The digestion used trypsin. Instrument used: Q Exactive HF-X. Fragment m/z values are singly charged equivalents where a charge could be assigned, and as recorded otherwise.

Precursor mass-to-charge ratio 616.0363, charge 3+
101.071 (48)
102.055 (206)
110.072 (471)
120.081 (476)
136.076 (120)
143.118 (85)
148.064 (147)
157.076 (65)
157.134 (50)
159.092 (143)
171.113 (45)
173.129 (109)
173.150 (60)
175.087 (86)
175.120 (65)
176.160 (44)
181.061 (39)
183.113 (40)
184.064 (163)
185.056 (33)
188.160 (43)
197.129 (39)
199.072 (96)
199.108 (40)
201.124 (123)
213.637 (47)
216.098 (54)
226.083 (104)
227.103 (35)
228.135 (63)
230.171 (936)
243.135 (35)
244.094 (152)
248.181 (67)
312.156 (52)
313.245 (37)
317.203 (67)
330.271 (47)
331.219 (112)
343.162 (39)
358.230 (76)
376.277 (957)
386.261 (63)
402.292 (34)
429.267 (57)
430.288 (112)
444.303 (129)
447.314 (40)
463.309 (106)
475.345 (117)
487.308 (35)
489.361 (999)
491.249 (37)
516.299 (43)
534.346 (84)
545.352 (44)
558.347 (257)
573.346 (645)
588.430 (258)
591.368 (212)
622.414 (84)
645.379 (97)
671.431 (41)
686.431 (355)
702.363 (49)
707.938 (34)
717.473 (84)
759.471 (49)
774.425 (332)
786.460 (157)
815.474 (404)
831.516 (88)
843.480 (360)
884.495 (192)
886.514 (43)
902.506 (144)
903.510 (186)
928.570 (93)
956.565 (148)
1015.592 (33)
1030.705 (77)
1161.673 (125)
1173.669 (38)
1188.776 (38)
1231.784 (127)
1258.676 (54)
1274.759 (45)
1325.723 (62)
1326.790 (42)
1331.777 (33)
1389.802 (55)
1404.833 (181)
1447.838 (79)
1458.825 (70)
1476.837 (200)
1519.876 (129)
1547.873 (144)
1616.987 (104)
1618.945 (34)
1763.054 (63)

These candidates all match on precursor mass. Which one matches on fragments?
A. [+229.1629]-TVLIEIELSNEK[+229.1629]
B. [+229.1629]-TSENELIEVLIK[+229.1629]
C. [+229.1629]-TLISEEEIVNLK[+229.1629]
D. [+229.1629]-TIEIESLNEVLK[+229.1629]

The answer is D. How many b and y ions does each candidate match? 3 for A, 3 for B, 5 for C and 13 for D.

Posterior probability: 0.99
What each peak is:
102.055,imm E
230.171,tag ion
331.219,b1
343.162,NEV internal
376.277,y1
444.303,b2
489.361,y2
545.352,a3
573.346,b3
588.430,y3
686.431,b4
717.473,y4
815.474,b5
831.516,y5
884.495,b6-H2O
902.506,b6
1015.592,b7
1258.676,b9